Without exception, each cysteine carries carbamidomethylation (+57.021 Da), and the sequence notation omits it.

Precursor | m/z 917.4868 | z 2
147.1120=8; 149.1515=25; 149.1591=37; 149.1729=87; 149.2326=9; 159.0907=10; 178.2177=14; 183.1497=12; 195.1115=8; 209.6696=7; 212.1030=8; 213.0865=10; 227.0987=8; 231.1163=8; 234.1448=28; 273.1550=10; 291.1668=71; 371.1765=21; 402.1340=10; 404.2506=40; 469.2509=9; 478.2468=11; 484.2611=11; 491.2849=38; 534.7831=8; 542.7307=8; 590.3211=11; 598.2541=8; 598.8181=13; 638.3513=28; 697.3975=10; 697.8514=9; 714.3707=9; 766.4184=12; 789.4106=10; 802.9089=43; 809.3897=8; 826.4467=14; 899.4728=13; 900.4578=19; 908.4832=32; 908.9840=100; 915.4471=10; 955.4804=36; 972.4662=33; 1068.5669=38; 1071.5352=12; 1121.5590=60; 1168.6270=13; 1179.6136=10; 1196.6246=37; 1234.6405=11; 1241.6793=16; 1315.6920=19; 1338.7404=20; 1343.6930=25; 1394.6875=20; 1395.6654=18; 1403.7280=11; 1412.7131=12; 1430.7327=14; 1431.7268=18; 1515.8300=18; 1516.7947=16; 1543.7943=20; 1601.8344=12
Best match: QIRGLEEELQFSLGSK
How sure: 99%
Elemental formula: C80H132N22O27
Error: -2.3 ppm
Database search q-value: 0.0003
Order not shown by the fragments: Q1-E6
Peak identities: 908.9840 = precursor-NH3 2+, 291.1668 = y3, 404.2506 = y4, 491.2849 = y5, 1068.5669 = b9, 1196.6246 = b10, 955.4804 = b8, 908.4832 = precursor-H2O 2+, 638.3513 = y6, 234.1448 = y2, 1343.6930 = b11, 1543.7943 = b13, 1315.6920 = a11, 1431.7268 = b12 iso1, 826.4467 = b7, 1430.7327 = b12, 598.8181 = b10 2+, 1168.6270 = a10, 1412.7131 = b12-H2O, 766.4184 = y7, 478.2468 = b8 2+, 273.1550 = y3-H2O, 697.3975 = b6, 1179.6136 = b10-NH3, 147.1120 = y1, 534.7831 = b9 2+

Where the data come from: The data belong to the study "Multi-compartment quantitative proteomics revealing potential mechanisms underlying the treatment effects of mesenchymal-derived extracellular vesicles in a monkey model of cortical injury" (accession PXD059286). Taxon: Macaca mulatta. Conditions of this sample: material: depleted plasma; health: cortical injury of primary motor cortex; time: 14 days after injury (before second infusion). Proteins were proteolysed with trypsin. How were the spectra acquired? On Orbitrap Fusion Lumos, using HCD.